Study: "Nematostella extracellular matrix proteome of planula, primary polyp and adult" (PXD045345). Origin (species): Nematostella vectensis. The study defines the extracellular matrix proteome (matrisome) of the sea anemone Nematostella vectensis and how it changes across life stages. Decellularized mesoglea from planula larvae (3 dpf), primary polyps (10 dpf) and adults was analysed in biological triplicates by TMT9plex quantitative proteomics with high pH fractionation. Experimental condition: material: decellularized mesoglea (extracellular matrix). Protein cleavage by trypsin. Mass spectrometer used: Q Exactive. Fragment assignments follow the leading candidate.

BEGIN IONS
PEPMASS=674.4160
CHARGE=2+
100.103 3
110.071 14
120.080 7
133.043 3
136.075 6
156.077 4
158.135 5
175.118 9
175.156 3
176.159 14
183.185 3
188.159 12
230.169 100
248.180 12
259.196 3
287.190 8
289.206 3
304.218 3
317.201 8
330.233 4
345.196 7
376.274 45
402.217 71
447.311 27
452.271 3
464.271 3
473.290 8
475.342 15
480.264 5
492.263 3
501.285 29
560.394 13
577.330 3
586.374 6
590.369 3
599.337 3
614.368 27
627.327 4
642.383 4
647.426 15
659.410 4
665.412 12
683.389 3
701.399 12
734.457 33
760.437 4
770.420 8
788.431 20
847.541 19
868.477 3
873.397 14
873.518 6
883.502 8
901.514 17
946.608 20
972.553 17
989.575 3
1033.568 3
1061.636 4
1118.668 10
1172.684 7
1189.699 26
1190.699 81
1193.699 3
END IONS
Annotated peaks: 230.169 [tag ion] | 259.196 [a1] | 287.190 [b1] | 376.274 [y1] | 402.217 [b2] | 447.311 [y2] | 473.290 [a3] | 501.285 [b3] | 560.394 [y3] | 586.374 [a4] | 614.368 [b4] | 647.426 [y4] | 665.412 [prec-H2O 2+] | 683.389 [b5-H2O] | 701.399 [b5] | 734.457 [y5] | 760.437 [a6] | 770.420 [b6-H2O] | 788.431 [b6] | 847.541 [y6] | 873.518 [a7] | 883.502 [b7-H2O] | 901.514 [b7] | 946.608 [y7] | 972.553 [b8] | 1061.636 [y8]
Possible peptides:
* [TMT6plex]-GDVLSSLAK[TMT6plex] (99%)
Mods: a TMT 6/10/11-plex tag on the N-terminus and a TMT 6/10/11-plex tag on K9
Explained intensity: 63%
Source protein: Nicastrin (NEMVEDRAFT_v1g244413, A7SD25)
Residues: 98-106
Protein's organism: Nematostella vectensis